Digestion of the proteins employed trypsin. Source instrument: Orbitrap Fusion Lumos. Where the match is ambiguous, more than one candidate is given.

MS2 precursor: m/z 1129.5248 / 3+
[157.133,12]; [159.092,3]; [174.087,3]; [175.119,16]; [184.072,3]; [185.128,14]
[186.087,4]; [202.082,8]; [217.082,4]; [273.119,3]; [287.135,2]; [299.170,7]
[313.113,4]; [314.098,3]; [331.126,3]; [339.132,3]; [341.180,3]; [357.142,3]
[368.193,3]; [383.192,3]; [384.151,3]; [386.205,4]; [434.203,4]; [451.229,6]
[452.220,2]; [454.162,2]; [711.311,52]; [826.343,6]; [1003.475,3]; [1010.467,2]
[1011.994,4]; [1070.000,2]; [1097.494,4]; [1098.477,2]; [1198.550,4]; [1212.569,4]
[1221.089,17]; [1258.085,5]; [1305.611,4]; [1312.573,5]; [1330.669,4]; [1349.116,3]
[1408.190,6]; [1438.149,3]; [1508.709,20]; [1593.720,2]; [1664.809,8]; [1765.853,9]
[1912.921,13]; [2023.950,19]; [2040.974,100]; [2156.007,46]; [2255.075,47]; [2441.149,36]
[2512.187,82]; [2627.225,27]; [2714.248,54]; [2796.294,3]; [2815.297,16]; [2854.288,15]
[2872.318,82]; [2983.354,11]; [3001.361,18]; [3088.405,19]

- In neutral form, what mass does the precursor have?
  3385.553 Da, found by subtracting 1.00728 from the m/z and multiplying the difference by 3.

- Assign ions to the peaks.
  y1+ = 175.119; y3+ = 451.229; y5+ = 711.311; y6+ = 826.343; y8+ = 1010.467; y9+ = 1097.494; y10+ = 1198.550; y11+ = 1312.573; y13+ = 1508.709; y14+ = 1664.809; y15+ = 1765.853; y16+ = 1912.921; y17+ = 2040.974; y18+ = 2156.007; y19+ = 2255.075; y20+ = 2441.149; y20++ = 1221.089; y21+ = 2512.187; y22+ = 2627.225; y23+ = 2714.248; y24+ = 2815.297; y25+ = 2872.318; y26+ = 3001.361; y27+ = 3088.405; b2+ = 185.128; b3+ = 299.170; b4+ = 386.205; y2-NH3+ = 287.135; y3-NH3+ = 434.203; y17-NH3+ = 2023.950; y17-H2O++ = 1011.994; y18-NH3++ = 1070.000; y20-NH3++ = 1212.569; y22-NH3++ = 1305.611; y23-NH3++ = 1349.116; y25-H2O+ = 2854.288; y26-H2O+ = 2983.354; b4-H2O+ = 368.193; a2+ = 157.133; int(NS-CO) = 174.087; int(NS-H2O) = 184.072; int(AN) = 186.087; int(NS) = 202.082; int(SE) = 217.082; int(ANS) = 273.119; int(NSE-H2O) = 313.113; int(NSE) = 331.126; imm W = 159.092

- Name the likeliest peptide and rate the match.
  LANSEGTSDAWVDQFTRPVNTSALDMEFER
Match confidence: firm, 99%
Other possibilities: nothing close